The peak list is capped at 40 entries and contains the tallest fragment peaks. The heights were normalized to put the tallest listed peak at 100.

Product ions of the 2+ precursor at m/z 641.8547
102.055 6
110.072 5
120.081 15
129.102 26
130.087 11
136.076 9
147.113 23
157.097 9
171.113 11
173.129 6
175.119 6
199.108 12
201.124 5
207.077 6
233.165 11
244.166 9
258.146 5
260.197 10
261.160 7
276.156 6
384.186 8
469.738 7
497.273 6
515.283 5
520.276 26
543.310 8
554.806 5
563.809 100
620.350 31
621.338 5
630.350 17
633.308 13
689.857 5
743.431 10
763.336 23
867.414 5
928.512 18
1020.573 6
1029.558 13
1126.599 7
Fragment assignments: y1 at 147.113; y2 at 260.197; y5 at 543.310; y6 at 630.350; y7 at 743.431; y9 at 928.512; y10 at 1029.558; y10²⁺ at 515.283; y11²⁺ at 563.809; b1 at 157.097; y1-NH3 at 130.087; y11-H2O²⁺ at 554.806; a1 at 129.102; internal PT-CO at 171.113; internal IS-CO at 173.129; internal PT at 199.108; internal IS at 201.124; internal ISG at 258.146; internal PTGQ at 384.186; internal PTGQI at 497.273; immonium E at 102.055
Match: (carb)-LPTGQISGPEIK [almost certain]
Modified residues: carbamylation on the N-terminus | Error: +1.5 ppm | Share of listed intensity explained: 61% | From protein: Neuroblast differentiation-associated protein AHNAK (AHNAK, Q09666) | Position in protein: 5513-5524 | Precursor neutral mass: 1281.695 Da | Order not fixed by the main ion series: G4-Q5, G8-E10

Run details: organism=Homo sapiens. Sample conditions: strain: U2OS; treatment: hydroxyurea; time: 24 h; extract: His10-SUMO-2 conjugate purification (denaturing). Cleaved with trypsin. Which fragmentation method? HCD.